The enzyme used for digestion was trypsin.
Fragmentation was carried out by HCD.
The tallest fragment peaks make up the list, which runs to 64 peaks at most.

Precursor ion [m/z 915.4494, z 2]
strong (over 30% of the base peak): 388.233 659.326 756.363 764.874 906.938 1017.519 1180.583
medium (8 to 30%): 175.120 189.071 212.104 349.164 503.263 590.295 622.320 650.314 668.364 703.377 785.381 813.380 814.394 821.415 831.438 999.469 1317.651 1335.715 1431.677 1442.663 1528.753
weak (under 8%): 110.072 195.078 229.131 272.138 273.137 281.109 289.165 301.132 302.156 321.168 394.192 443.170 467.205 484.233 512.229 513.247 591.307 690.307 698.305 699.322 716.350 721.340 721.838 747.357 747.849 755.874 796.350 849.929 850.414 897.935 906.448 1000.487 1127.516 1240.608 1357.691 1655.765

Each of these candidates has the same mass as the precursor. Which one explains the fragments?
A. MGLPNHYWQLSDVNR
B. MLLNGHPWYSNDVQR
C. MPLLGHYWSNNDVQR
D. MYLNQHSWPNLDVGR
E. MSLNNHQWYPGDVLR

A, i.e. MGLPNHYWQLSDVNR. Per candidate, the matched b and y ions number 28 for A, 3 for B, 3 for C, 4 for D and 4 for E.

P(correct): 99%
Peak annotations:
  175.12 y1
  289.17 y2
  388.23 y3
  503.26 y4
  590.30 y5
  703.38 y6
  831.44 y7
  1017.52 y8
  1180.58 y9
  1317.65 y10
  659.33 y10 2+
  1431.68 y11
  716.35 y11 2+
  1528.75 y12
  764.87 y12 2+
  821.42 y13 2+
  849.93 y14 2+
  189.07 b2
  302.16 b3
  513.25 b5
  650.31 b6
  813.38 b7
  999.47 b8
  1127.52 b9
  1240.61 b10
  1442.66 b12
  721.84 b12 2+
  1655.77 b14
  272.14 y2-NH3
  1000.49 y8-NH3
  755.87 y12-H2O 2+
  756.36 y12-NH3 2+
  796.35 b7-NH3
  622.32 a6
  785.38 a7
  906.45 parent-H2O 2+
  906.94 parent-NH3 2+
  212.10 int. PN
  273.14 int. HY-CO
  301.13 int. HY
  349.16 int. PNH
  512.23 int. PNHY
  698.31 int. PNHYW
  110.07 immonium H